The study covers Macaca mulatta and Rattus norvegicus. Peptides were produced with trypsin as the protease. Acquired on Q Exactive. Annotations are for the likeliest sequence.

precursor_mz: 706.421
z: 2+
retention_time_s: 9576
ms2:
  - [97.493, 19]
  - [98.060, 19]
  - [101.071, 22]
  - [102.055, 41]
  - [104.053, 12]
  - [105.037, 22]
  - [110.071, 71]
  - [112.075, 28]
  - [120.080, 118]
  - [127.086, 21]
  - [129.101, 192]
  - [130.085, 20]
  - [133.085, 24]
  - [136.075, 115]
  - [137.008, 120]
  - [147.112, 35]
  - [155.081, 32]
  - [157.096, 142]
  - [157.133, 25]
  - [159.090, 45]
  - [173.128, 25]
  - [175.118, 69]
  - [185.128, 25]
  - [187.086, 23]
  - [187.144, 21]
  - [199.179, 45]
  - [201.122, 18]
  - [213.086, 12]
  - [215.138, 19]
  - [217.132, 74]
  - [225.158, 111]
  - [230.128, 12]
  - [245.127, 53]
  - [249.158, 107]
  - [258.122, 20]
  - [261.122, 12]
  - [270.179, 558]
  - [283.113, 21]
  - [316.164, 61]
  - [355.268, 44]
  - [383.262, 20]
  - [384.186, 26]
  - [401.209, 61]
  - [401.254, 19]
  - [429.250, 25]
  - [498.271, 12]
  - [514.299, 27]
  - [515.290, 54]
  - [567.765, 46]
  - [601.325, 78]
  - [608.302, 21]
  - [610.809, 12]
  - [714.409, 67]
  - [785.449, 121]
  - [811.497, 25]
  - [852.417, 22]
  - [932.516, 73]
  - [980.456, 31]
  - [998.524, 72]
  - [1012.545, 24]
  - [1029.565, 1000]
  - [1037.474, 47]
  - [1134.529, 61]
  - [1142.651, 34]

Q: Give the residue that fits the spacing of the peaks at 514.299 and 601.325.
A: The spacing comes out at 87.026. That corresponds to serine (S), residue mass 87.032.

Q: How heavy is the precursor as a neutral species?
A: The m/z less the proton mass (1.00728), all multiplied by 2, is 1410.827 Da.

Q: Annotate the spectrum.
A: 175.118 [y1 +R], 401.209 [y3 +PE], 514.299 [y4 +L], 601.325 [y5 +S], 714.409 [y6 +L], 785.449 [y7 +A], 932.516 [y8 +F], 1029.565 [y9 +P], 515.290 [y9++], 1142.651 [y10 +I], 157.096 [b2 +GV], 270.179 [b3 +L], 383.262 [b4 +I], 811.497 [b8], 384.186 [y3-NH3], 1012.545 [y9-NH3], 129.101 [a2], 355.268 [a4], 157.133 [AL-CO internal], 173.128 [LS-CO internal], 185.128 [AL internal], 201.122 [LS internal], 217.132 [PF-CO internal], 245.127 [PF internal], 316.164 [PFA internal], 429.250 [IPFA internal], 102.055 [imm(E)], 120.080 [imm(F)]

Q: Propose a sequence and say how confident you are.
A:
1. GVLIPFALSLPER [confident, 99%]

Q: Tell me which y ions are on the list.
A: y1, y3, y4, y5, y6, y7, y8, y9 and y10.

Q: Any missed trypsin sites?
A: Count: 0.

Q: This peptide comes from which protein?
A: Kelch repeat and BTB domain-containing protein 11 (KBTBD11, H9F3Q1, Macaca mulatta), residues 197 to 209.